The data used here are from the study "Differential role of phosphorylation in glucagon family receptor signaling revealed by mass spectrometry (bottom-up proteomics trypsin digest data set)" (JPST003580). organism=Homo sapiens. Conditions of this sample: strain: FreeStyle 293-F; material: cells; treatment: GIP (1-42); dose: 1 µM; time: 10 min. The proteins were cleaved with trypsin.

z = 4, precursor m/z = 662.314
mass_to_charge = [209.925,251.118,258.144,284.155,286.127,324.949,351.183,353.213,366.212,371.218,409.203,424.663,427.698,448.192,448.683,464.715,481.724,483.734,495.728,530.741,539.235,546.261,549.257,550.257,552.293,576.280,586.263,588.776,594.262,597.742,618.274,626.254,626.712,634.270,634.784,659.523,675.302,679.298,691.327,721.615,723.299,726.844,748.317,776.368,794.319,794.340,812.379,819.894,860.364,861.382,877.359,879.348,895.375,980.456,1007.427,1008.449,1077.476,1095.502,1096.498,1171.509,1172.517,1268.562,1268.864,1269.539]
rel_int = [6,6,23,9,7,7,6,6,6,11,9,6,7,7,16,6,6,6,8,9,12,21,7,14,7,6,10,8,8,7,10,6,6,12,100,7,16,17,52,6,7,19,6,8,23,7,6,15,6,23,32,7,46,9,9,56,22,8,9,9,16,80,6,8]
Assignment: (+57.02)-KYSNEDTLSVALPYFWEHFDK [low, 60%]
Neutral mass: 2645.227 Da
Peak annotations:
258.144	internal SVA
409.203	y3
448.192	b7 2+
495.728	b8-H2O 2+
539.235	b9-H2O 2+
546.261	y4
550.257	b4
586.263	y8 2+
588.776	b10-H2O 2+
594.262	internal PYFW
626.254	internal YFWE
634.784	y9 2+
675.302	y5
679.298	b5
691.327	y10 2+
726.844	y11 2+
776.368	y12 2+
794.319	b6
819.894	b14 2+
860.364	internal PYFWEH
861.382	y6
877.359	b7-H2O
895.375	b7
980.456	a8
1008.449	b8
1077.476	b9-H2O
1171.509	y8
1268.562	y9